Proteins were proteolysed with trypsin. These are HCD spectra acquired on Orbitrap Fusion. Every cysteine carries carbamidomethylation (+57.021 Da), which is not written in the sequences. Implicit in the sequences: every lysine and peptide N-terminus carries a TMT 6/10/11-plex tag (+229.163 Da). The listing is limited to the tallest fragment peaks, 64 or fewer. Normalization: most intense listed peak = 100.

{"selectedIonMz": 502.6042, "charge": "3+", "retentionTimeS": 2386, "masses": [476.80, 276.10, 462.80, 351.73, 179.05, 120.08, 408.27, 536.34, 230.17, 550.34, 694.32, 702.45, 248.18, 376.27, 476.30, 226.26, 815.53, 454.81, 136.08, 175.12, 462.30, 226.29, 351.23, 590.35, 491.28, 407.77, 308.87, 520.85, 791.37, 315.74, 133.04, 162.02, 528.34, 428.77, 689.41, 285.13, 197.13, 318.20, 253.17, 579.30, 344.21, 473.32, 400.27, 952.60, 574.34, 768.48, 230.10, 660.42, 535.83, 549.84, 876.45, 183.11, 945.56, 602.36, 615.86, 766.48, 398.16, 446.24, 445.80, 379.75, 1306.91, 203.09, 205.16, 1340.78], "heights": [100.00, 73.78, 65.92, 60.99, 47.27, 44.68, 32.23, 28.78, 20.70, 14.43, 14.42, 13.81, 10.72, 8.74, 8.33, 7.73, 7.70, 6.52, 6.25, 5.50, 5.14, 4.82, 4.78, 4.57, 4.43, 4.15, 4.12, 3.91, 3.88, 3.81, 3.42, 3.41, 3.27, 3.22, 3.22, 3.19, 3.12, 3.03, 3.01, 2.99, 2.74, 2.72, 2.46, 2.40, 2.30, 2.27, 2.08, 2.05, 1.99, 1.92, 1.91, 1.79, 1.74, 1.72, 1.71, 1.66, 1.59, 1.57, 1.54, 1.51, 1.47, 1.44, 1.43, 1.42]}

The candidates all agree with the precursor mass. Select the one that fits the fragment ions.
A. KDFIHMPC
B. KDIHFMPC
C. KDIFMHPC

B, sequence KDIHFMPC. b and y ions that find a matching peak: 6 for A, 10 for B and 7 for C.

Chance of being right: 98%
Matched peaks: b4 2+ = 476.80 | y2 = 276.10 | b2 2+ = 351.73 | y1 = 179.05 | imm(F) = 120.08 | b3 2+ = 408.27 | whole tag = 230.17 | b5 2+ = 550.34 | b2 = 702.45 | b3 = 815.53 | imm(C(cam)) = 133.04 | int HF = 285.13 | b4 = 952.60 | b6 2+ = 615.86